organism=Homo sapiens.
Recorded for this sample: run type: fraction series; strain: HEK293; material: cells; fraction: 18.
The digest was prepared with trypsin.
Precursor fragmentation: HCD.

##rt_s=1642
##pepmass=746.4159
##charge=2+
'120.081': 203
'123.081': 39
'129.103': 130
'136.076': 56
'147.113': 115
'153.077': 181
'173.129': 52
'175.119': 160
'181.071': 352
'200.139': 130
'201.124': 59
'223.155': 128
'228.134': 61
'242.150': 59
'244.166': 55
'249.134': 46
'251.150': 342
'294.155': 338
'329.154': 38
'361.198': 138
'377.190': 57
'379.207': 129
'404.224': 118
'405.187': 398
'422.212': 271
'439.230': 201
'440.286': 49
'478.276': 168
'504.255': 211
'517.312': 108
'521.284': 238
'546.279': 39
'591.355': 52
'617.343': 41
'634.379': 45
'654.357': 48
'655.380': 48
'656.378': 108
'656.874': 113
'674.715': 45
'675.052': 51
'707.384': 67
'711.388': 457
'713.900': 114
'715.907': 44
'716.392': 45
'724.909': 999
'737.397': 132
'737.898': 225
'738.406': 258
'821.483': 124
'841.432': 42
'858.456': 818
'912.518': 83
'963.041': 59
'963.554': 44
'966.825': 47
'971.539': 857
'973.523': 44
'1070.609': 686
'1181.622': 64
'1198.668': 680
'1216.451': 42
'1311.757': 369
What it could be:
1) (+43.01)-HLQVIFGHLAASR	confident, 99%
Modifications: carbamylation on the N-terminus | Chemical formula: C67H106N22O17 | Error: +4.4 ppm | Intensity explained: 71% | Protein match: Ubiquitin carboxyl-terminal hydrolase 9X (USP9X, Q93008) | Order not fixed by the main ion series: G7-H8, A10-S12
Matched peaks: {"imm. F": 120.08, "a1": 153.08, "y1": 175.12, "b1": 181.07, "int(QV-CO)": 200.14, "int(HL-CO)": 223.16, "int(QV)": 228.13, "int(LQ)": 242.15, "int(HL)": 251.15, "b2": 294.16, "int(GHLA)": 379.21, "y4": 404.22, "b3-NH3": 405.19, "b3": 422.21, "b4-NH3": 504.26, "y5": 517.31, "b4": 521.28, "b5-NH3": 617.34, "y12^2": 656.38, "y12^2+i": 656.87, "y7": 711.39, "parent-H2O^2": 737.40, "parent-NH3^2": 737.90, "parent-NH3^2+i": 738.41, "y8-NH3": 841.43, "y8": 858.46, "y9": 971.54, "y10": 1070.61, "y11": 1198.67, "y12": 1311.76}